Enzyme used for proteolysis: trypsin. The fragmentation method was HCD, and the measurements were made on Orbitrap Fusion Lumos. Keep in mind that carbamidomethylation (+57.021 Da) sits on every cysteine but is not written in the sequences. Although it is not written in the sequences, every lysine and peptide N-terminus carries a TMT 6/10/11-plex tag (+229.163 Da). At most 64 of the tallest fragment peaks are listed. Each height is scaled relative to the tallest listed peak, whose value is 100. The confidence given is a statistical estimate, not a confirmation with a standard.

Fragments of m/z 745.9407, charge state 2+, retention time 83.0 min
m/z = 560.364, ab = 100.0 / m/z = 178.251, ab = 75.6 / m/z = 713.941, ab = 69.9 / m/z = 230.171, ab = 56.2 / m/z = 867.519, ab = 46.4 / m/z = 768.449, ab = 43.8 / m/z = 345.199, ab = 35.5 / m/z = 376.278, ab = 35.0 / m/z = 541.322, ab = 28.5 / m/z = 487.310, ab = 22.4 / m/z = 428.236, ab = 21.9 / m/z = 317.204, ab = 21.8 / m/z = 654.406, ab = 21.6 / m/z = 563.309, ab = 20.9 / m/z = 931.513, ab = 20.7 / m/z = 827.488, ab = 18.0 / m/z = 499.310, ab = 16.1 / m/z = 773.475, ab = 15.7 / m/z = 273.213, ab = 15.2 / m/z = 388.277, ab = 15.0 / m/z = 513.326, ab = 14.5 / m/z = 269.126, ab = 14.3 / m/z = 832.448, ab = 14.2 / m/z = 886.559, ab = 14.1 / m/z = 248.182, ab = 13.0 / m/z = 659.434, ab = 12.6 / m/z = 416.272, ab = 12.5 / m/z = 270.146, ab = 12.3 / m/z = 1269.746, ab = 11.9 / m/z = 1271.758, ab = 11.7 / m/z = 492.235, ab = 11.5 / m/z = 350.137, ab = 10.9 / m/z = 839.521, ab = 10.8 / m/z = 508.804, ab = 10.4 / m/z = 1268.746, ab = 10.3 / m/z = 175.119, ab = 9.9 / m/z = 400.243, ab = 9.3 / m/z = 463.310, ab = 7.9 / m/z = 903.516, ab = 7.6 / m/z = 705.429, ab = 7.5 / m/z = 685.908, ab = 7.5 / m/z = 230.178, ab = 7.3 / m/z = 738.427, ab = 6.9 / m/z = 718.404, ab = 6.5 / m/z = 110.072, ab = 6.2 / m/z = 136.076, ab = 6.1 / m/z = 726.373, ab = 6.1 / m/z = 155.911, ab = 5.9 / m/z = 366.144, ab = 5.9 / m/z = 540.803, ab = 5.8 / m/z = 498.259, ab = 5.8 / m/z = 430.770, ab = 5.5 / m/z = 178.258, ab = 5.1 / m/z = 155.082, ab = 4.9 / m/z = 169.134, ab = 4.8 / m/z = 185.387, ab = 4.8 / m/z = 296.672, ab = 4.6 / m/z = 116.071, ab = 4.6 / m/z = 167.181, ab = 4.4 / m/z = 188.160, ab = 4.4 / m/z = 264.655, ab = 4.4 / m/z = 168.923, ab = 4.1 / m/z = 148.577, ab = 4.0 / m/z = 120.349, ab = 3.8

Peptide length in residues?
Its length is 9 residues.

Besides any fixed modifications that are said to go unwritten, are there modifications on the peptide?
Yes, the peptide carries oxidation on M2.

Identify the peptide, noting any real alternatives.
DM(+15.99)ILNVPSK
Certainty: 99%
Lower-ranked matches: n/a

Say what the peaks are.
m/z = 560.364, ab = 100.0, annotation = y3 / m/z = 178.251, ab = 75.6, annotation = unassigned / m/z = 713.941, ab = 69.9, annotation = precursor-CH4SO^2 / m/z = 230.171, ab = 56.2, annotation = cleaved tag / m/z = 867.519, ab = 46.4, annotation = b6-CH4SO / m/z = 768.449, ab = 43.8, annotation = b5-CH4SO / m/z = 345.199, ab = 35.5, annotation = b1 / m/z = 376.278, ab = 35.0, annotation = y1 / m/z = 541.322, ab = 28.5, annotation = b3-CH4SO / m/z = 487.310, ab = 22.4, annotation = unassigned / m/z = 428.236, ab = 21.9, annotation = b2-CH4SO / m/z = 317.204, ab = 21.8, annotation = a1 / m/z = 654.406, ab = 21.6, annotation = b4-CH4SO / m/z = 563.309, ab = 20.9, annotation = unassigned / m/z = 931.513, ab = 20.7, annotation = b6 / m/z = 827.488, ab = 18.0, annotation = unassigned / m/z = 499.310, ab = 16.1, annotation = unassigned / m/z = 773.475, ab = 15.7, annotation = y5 / m/z = 273.213, ab = 15.2, annotation = unassigned / m/z = 388.277, ab = 15.0, annotation = unassigned / m/z = 513.326, ab = 14.5, annotation = unassigned / m/z = 269.126, ab = 14.3, annotation = unassigned / m/z = 832.448, ab = 14.2, annotation = b5 / m/z = 886.559, ab = 14.1, annotation = y6 / m/z = 248.182, ab = 13.0, annotation = unassigned / m/z = 659.434, ab = 12.6, annotation = y4 / m/z = 416.272, ab = 12.5, annotation = unassigned / m/z = 270.146, ab = 12.3, annotation = unassigned / m/z = 1269.746, ab = 11.9, annotation = unassigned / m/z = 1271.758, ab = 11.7, annotation = unassigned / m/z = 492.235, ab = 11.5, annotation = b2 / m/z = 350.137, ab = 10.9, annotation = unassigned / m/z = 839.521, ab = 10.8, annotation = unassigned / m/z = 508.804, ab = 10.4, annotation = unassigned / m/z = 1268.746, ab = 10.3, annotation = unassigned / m/z = 175.119, ab = 9.9, annotation = unassigned / m/z = 400.243, ab = 9.3, annotation = unassigned / m/z = 463.310, ab = 7.9, annotation = y2 / m/z = 903.516, ab = 7.6, annotation = a6 / m/z = 705.429, ab = 7.5, annotation = unassigned / m/z = 685.908, ab = 7.5, annotation = unassigned / m/z = 230.178, ab = 7.3, annotation = unassigned / m/z = 738.427, ab = 6.9, annotation = unassigned / m/z = 718.404, ab = 6.5, annotation = b4 / m/z = 110.072, ab = 6.2, annotation = unassigned / m/z = 136.076, ab = 6.1, annotation = unassigned / m/z = 726.373, ab = 6.1, annotation = unassigned / m/z = 155.911, ab = 5.9, annotation = unassigned / m/z = 366.144, ab = 5.9, annotation = unassigned / m/z = 540.803, ab = 5.8, annotation = unassigned / m/z = 498.259, ab = 5.8, annotation = unassigned / m/z = 430.770, ab = 5.5, annotation = unassigned / m/z = 178.258, ab = 5.1, annotation = unassigned / m/z = 155.082, ab = 4.9, annotation = unassigned / m/z = 169.134, ab = 4.8, annotation = unassigned / m/z = 185.387, ab = 4.8, annotation = unassigned / m/z = 296.672, ab = 4.6, annotation = unassigned / m/z = 116.071, ab = 4.6, annotation = unassigned / m/z = 167.181, ab = 4.4, annotation = unassigned / m/z = 188.160, ab = 4.4, annotation = unassigned / m/z = 264.655, ab = 4.4, annotation = unassigned / m/z = 168.923, ab = 4.1, annotation = unassigned / m/z = 148.577, ab = 4.0, annotation = unassigned / m/z = 120.349, ab = 3.8, annotation = unassigned

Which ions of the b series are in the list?
b1, b2, b4, b5 and b6.